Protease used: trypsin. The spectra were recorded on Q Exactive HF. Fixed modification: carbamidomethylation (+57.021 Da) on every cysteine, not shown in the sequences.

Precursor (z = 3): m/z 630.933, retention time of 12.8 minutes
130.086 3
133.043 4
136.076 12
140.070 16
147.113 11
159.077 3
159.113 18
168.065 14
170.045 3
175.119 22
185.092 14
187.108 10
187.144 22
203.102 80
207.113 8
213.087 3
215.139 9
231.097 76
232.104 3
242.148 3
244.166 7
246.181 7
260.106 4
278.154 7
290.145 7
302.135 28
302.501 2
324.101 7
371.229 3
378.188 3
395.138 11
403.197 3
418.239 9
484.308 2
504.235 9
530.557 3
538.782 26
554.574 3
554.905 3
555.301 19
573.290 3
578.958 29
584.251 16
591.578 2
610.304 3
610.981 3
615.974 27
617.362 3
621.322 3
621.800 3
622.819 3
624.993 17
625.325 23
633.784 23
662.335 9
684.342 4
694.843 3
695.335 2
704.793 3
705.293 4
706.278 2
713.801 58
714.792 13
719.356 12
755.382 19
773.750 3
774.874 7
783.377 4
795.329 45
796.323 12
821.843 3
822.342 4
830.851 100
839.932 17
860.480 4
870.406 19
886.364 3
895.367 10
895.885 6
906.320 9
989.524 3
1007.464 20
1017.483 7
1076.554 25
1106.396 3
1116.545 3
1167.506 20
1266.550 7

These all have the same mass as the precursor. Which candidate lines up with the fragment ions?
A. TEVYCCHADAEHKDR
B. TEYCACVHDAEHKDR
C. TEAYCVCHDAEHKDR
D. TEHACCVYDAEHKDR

C, i.e. TEAYCVCHDAEHKDR.

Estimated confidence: confident
Peak assignments: C(cam) immonium = 133.04, Y immonium = 136.08, y1 = 175.12, a2 = 203.10, b2-H2O = 213.09, b2 = 231.10, CV internal = 260.11, y4++ = 278.15, y2 = 290.15, b3 = 302.14, YC internal = 324.10, y6++ = 378.19, AYC internal = 395.14, y3 = 418.24, y8++ = 504.24, y12+++ = 530.56, y4 = 555.30, y9++ = 584.25, y10++ = 633.78, y5 = 684.34, y11-H2O++ = 704.79, y11-NH3++ = 705.29, b6-H2O = 706.28, y11++ = 713.80, y6 = 755.38, y12++ = 795.33, y13-H2O++ = 821.84, y13-NH3++ = 822.34, y13++ = 830.85, y7 = 870.41, y14-H2O++ = 886.36, y14++ = 895.37, y8 = 1007.46, y9 = 1167.51, y10 = 1266.55